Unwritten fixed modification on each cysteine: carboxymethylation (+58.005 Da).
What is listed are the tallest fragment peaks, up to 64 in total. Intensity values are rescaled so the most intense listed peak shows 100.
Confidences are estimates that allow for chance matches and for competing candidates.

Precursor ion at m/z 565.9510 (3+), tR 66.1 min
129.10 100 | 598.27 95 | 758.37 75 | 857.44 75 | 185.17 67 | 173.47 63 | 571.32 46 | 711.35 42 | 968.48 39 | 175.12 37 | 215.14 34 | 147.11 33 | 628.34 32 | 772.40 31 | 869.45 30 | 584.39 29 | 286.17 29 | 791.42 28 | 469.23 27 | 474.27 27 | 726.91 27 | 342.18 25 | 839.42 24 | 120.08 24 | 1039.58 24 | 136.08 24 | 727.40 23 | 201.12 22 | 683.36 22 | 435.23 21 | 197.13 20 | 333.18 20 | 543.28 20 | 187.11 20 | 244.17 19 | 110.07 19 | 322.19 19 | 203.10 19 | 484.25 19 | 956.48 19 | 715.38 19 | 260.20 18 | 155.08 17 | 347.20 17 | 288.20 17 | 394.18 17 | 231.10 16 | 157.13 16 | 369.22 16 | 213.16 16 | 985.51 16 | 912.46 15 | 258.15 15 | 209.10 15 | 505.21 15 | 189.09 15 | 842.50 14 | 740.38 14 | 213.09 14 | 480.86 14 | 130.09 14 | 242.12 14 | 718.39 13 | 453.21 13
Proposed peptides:
* AHLM[Oxidation]EIQVN[Ammonia-loss]GGTVAEK - 70%
Measured neutral mass: 1694.831 Da
Interpreted peaks: y1-H2O at 129.10, b5 at 598.27, y8 at 758.37, y9 at 857.44, b6 at 711.35, y10-NH3 at 968.48, y1 at 147.11, b4 at 469.23, b7 at 839.42, a6 at 683.36, H immonium at 110.07, b3 at 322.19, y10-H2O++ at 484.25, y3 at 347.20, y10 at 985.51, y2-H2O at 258.15, b2 at 209.10, y8-H2O at 740.38, y1-NH3 at 130.09

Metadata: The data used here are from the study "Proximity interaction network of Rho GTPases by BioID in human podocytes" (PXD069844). This sample is of Homo sapiens origin. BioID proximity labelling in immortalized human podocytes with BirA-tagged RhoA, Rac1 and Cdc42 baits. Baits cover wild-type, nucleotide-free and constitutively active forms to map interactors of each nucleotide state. Experimental condition: material: immortalized podocytes, streptavidin pulldown; treatment: BioID bait Cdc42; genotype: wild type. Digestion protease: trypsin. The experiment used Orbitrap Fusion as its mass spectrometer.